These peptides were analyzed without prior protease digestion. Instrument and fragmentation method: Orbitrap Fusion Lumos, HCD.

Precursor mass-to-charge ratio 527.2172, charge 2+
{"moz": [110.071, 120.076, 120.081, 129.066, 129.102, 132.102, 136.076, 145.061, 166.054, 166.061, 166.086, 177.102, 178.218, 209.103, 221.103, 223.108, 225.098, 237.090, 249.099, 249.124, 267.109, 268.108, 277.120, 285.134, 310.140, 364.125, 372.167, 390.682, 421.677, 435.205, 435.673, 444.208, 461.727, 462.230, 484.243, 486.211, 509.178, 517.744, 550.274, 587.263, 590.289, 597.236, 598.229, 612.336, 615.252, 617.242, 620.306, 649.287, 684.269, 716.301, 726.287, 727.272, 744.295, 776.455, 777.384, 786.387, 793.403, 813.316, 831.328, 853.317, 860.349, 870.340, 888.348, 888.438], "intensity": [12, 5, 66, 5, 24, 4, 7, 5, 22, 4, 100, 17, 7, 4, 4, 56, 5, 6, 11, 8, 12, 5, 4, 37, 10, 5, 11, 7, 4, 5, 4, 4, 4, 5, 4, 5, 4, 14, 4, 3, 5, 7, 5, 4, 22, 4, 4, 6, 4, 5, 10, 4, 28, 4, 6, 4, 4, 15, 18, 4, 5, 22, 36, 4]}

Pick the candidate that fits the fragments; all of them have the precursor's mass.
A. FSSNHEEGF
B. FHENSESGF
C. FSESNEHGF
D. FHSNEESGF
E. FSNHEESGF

D fits best. For the b and y ions, the match counts are 4 for A, 8 for B, 4 for C, 10 for D and 8 for E.

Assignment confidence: 0.99
Fragment ions: 166.086 is y1; 120.081 is imm(F); 223.108 is y2; 285.134 is b2; 888.348 is b8; 744.295 is b6; 870.340 is b8-H2O; 615.252 is b5; 831.328 is b7; 813.316 is b7-H2O; 110.071 is imm(H); 372.167 is b3; 310.140 is y3; 726.287 is b6-H2O; 597.236 is b5-H2O; 598.229 is b5-NH3; 225.098 is int(HS); 860.349 is a8; 716.301 is a6; 486.211 is b4; 145.061 is int(SG); 435.673 is b8-H2O^2+; 727.272 is b6-NH3